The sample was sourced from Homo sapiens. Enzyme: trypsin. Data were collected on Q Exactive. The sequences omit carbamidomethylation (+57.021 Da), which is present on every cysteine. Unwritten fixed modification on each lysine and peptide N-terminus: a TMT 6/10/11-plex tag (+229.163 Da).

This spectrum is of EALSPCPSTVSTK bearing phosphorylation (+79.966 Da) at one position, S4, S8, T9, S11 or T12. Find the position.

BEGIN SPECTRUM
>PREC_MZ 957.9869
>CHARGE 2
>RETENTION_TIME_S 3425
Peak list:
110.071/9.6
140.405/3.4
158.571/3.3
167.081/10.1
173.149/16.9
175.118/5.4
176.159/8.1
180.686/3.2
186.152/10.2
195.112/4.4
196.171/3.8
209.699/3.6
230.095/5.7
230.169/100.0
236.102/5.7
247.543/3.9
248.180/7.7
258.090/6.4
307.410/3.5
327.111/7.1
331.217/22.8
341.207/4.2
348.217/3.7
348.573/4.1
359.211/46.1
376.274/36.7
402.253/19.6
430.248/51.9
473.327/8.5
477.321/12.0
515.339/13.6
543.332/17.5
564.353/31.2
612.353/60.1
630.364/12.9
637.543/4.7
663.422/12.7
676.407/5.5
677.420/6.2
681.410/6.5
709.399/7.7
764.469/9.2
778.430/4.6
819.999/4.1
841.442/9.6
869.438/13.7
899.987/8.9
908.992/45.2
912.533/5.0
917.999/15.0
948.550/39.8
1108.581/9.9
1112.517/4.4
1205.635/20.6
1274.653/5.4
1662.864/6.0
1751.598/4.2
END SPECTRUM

Site: S4. Peptide: EALS(ph)PCPSTVSTK. A fit to y7 at 948.550, y8 at 1108.581 and y9 at 1205.635 is obtained with S4 and not with S8. S4, not T9, is consistent with y7 at 948.550, y8 at 1108.581 and y9 at 1205.635. On the basis of y3 at 564.353, y7 at 948.550 and y9 at 1205.635, the site that fits is S4, not S11.

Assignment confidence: confident
Annotated peaks: [(376.274, "y1"), (477.321, "y2"), (564.353, "y3"), (663.422, "y4"), (764.469, "y5"), (948.550, "y7"), (1108.581, "y8"), (1205.635, "y9"), (359.211, "b1"), (430.248, "b2"), (543.332, "b3"), (1274.653, "y10-H3PO4"), (612.353, "b4-H3PO4"), (709.399, "b5-H3PO4"), (869.438, "b6-H3PO4"), (331.217, "a1"), (402.253, "a2"), (515.339, "a3"), (908.992, "parent-H3PO4++"), (230.095, "internal-PC-CO"), (258.090, "internal-PC"), (230.169, "intact tag")]